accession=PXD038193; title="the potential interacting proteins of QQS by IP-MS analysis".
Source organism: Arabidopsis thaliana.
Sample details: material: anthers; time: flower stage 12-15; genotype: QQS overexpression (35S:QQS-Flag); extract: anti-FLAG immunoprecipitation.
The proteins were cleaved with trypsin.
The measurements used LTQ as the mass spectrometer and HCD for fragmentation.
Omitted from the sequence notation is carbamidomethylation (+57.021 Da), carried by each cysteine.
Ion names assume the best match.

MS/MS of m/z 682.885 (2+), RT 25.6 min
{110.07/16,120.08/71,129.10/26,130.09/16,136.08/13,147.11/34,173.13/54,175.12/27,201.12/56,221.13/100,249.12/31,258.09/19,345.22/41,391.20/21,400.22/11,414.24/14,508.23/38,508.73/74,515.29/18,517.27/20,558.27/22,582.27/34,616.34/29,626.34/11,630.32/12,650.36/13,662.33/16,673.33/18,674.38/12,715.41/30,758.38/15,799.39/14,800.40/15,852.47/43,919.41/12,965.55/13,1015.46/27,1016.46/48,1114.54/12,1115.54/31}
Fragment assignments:
ion	m/z
y1 +R	175.12
y3 +GI	345.22
y5 +GD	517.27
y6 +V	616.34
y7 +V	715.41
y8 +H	852.47
y9 +L	965.55
y12^2 +GTQ	626.34
b4	400.22
b6 +LH	650.36
precursor-17^2	674.38
imm H	110.07
Peptide call: LGTQLHVVGDGIR
Probability correct: 0.99
Modifications: none; Monoisotopic mass: 1363.7572 Da; Bonds covered: 8 of 12; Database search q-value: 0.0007; Precursor neutral mass: 1363.755 Da; Order not shown by the fragments: G2-Q4, G9-D10, G11-I12